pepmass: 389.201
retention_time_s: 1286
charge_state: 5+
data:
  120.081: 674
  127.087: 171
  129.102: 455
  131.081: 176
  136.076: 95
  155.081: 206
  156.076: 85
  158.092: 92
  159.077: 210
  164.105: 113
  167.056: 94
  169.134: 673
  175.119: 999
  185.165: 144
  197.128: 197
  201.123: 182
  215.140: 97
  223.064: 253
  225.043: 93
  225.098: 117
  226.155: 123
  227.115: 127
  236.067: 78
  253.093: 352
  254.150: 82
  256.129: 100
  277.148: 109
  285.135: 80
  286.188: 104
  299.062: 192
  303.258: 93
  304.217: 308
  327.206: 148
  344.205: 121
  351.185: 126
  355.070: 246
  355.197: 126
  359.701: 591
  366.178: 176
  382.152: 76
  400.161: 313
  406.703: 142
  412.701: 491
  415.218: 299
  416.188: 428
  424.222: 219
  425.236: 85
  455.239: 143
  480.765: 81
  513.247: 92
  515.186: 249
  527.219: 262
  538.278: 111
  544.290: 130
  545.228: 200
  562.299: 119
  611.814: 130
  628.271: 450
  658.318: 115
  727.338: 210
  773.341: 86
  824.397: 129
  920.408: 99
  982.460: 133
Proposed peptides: {"TGPVIDHFDIEGSRDKR": "99%"}
Calculated monoisotopic mass: 1940.9704 Da; Matched intensity: 43%; Bonds covered: 9 of 16; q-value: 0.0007; From protein: NAD-specific glutamate dehydrogenase (AA0117_g5163, A0A177DJR7); Order not fixed by the main ion series: T1-G2, I5-H7, G12-K16
Peak identities:
  175.119 y1
  120.081 imm F
  359.701 y6 2+
  416.188 int(GSRD)
  400.161 int(DHF)
  415.218 y7-H2O 2+
  515.186 int(DHFD)
  424.222 y7 2+
  159.077 b2
  131.081 a2
  366.178 int(IDH)
  982.460 b9
  611.814 y10 2+
  355.197 b4
  351.185 y6-NH3 2+
  562.299 int(PVIDH)
  538.278 y9 2+
  286.188 y2-NH3
  256.129 b3
  513.247 int(IDHF)
  158.092 y1-NH3
  254.150 int(GPV)
  480.765 y8 2+

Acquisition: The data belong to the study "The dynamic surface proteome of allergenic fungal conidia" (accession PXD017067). Sample details: organism: Alternaria alternata; material: resting conidia. The proteins were cleaved with trypsin. Instrument | Q Exactive.